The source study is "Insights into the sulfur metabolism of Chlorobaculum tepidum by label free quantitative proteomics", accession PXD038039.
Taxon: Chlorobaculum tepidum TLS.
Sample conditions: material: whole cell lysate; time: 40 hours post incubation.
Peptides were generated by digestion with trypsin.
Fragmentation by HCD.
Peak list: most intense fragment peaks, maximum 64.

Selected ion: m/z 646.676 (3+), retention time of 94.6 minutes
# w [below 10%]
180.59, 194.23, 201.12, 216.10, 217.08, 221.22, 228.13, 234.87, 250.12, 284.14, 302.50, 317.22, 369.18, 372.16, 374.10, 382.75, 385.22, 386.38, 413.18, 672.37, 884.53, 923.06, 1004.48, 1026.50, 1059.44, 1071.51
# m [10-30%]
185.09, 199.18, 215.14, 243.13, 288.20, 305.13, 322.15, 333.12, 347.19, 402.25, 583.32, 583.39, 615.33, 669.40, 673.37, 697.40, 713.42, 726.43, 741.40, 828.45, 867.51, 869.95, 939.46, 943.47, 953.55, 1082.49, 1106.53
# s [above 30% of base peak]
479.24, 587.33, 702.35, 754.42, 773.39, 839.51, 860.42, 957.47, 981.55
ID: AIRDAGLGLNPSADGQNIR [near certain, 99%]
Modifications: none
Chemical formula: C80H136N28O28
Theoretical neutral mass: 1937.0079 Da
Bonds covered: 10 of 18
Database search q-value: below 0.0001
Order not fixed by the main ion series: A1-L7, G15-Q16, I18-R19
Annotation:
internal-PS: 185.09
internal-LN: 228.13
y2: 288.20
y3-NH3: 385.22
y3: 402.25
y9^2+: 479.24
b12^2+: 583.32
y5: 587.33
a7: 669.40
b7: 697.40
y6: 702.35
a8: 726.43
b8: 754.42
y7: 773.39
a9: 839.51
y8: 860.42
b9: 867.51
y9-H2O: 939.46
a10: 953.55
y9: 957.47
b10: 981.55
y10: 1071.51